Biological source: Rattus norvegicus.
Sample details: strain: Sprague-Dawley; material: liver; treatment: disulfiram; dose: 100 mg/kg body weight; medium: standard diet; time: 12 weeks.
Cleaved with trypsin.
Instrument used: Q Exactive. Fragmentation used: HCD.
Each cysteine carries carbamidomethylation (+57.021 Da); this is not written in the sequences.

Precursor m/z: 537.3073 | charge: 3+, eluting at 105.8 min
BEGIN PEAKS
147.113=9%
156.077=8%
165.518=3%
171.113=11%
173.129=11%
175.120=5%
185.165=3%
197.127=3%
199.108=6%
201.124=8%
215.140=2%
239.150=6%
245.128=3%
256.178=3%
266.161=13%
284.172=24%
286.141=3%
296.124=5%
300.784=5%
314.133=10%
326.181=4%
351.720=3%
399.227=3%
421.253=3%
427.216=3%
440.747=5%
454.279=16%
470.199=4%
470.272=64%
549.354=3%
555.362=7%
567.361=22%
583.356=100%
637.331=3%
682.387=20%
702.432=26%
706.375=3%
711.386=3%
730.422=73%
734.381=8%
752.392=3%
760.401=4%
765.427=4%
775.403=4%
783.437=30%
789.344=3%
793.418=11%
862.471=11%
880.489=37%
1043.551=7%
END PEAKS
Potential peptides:
* VRVDLFPTDIGLHK (almost certain, 99%)
Theoretical neutral mass: 1608.8988 Da; Mass error: +0.8 ppm; Share of listed intensity explained: 83%; Backbone bonds with an ion: 10 of 13; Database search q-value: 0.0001; Species: Rattus norvegicus; Measured neutral mass: 1608.900 Da; Order taken from the database: V1-R2, V3-D4, G11-L12
Explained peaks:
147.11 → y1+
171.11 → int IG
199.11 → int PT
239.15 → b2-NH3+
245.13 → int FP
256.18 → b2+
266.16 → y2-H2O+
284.17 → y2+
286.14 → int DIG
296.12 → int PTD-H2O
314.13 → int PTD
399.23 → int DIGL
421.25 → int IGLH
427.22 → int PTDI
440.75 → y8++
454.28 → y4+
470.27 → b4+
555.36 → a5+
567.36 → y5+
583.36 → b5+
682.39 → y6+
702.43 → a6+
730.42 → b6+
765.43 → y7-H2O+
783.44 → y7+
862.47 → y8-H2O+
880.49 → y8+
1043.55 → b9+